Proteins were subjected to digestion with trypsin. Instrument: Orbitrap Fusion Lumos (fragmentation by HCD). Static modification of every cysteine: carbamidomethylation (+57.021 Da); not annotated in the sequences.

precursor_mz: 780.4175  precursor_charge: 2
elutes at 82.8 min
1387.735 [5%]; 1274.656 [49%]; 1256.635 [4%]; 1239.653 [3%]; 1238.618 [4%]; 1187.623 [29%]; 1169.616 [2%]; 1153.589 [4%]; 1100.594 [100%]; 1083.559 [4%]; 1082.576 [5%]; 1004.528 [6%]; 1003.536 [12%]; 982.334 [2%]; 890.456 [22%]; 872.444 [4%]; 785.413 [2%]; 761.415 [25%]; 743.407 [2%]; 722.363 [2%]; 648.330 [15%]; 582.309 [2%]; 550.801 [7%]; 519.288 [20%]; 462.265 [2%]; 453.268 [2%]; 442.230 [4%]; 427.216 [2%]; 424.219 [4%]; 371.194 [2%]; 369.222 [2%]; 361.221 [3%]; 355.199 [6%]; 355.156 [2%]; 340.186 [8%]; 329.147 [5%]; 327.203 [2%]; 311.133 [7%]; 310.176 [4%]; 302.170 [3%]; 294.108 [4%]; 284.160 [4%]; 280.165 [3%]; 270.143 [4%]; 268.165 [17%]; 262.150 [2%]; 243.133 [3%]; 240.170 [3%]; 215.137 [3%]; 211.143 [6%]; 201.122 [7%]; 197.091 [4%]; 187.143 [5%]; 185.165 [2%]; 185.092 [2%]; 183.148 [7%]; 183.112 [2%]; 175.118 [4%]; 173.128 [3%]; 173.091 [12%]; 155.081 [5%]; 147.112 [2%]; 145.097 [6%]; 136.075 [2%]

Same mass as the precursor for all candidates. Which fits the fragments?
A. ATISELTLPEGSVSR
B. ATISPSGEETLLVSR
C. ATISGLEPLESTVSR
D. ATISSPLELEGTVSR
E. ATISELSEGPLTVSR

Final answer: D, ATISSPLELEGTVSR. Matches (b and y ions) = 7 for A, 8 for B, 8 for C, 15 for D and 8 for E.

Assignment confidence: confident, 99%
Peaks accounted for: 145.097 -> a2, 155.081 -> b2-H2O, 173.091 -> b2, 173.128 -> int(IS-CO), 175.118 -> y1, 183.112 -> int(IS-H2O), 183.148 -> int(PL-CO), 185.092 -> int(SP), 187.143 -> int(TI-CO), 201.122 -> int(IS), 211.143 -> int(PL), 215.137 -> int(TI), 243.133 -> int(LE), 262.150 -> y2, 268.165 -> b3-H2O, 284.160 -> int(TIS-H2O), 302.170 -> int(TIS), 340.186 -> int(PLE), 355.199 -> b4-H2O, 361.221 -> y3, 427.216 -> int(SPLE), 442.230 -> b5-H2O, 453.268 -> int(PLEL), 462.265 -> y4, 519.288 -> y5, 550.801 -> y10++, 582.309 -> int(PLELE), 648.330 -> y6, 743.407 -> y7-H2O, 761.415 -> y7, 872.444 -> y8-H2O, 890.456 -> y8, 1003.536 -> y9, 1082.576 -> y10-H2O, 1083.559 -> y10-NH3, 1100.594 -> y10, 1169.616 -> y11-H2O, 1187.623 -> y11, 1256.635 -> y12-H2O, 1274.656 -> y12, 1387.735 -> y13